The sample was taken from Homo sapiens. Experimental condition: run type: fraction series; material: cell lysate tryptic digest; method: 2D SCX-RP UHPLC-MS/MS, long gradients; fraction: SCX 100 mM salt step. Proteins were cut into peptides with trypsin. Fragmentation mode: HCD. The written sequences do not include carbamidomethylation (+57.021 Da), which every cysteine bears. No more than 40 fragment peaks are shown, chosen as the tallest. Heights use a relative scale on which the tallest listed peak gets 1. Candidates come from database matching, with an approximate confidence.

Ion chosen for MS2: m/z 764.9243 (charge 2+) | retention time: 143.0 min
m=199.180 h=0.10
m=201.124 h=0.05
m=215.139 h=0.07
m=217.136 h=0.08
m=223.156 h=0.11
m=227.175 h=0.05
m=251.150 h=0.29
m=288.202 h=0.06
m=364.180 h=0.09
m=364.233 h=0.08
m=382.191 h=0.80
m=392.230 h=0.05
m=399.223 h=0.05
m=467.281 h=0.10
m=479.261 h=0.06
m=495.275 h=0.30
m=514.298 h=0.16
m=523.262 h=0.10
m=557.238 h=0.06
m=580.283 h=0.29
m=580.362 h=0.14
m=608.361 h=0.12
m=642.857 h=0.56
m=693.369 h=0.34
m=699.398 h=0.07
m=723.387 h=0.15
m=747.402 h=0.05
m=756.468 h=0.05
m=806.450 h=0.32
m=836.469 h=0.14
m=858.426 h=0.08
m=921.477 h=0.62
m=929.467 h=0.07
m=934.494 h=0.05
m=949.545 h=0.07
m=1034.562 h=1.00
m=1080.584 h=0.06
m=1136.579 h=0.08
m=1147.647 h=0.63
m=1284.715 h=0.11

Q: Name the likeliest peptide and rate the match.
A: MLHLLDIIGGSFGR
Estimated probability: 99%

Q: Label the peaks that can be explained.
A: {"523.262": "y5", "580.283": "y6", "693.369": "y7", "806.450": "y8", "921.477": "y9", "1034.562": "y10", "1147.647": "y11", "1284.715": "y12", "642.857": "y12^2", "699.398": "y13^2", "382.191": "b3", "495.275": "b4", "608.361": "b5", "723.387": "b6", "836.469": "b7", "949.545": "b8", "364.180": "b3-H2O", "217.136": "a2", "467.281": "a4", "580.362": "a5", "199.180": "LL-CO internal", "223.156": "LH-CO internal", "227.175": "LL internal", "251.150": "LH internal", "364.233": "LHL internal", "399.223": "DIIG internal", "479.261": "HLLD internal"}

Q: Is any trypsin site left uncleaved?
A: The peptide contains none.

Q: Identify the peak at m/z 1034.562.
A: Ion y10 is the peak at m/z 1034.562: the last 10 residues (LDIIGGSFGR), charge 1+.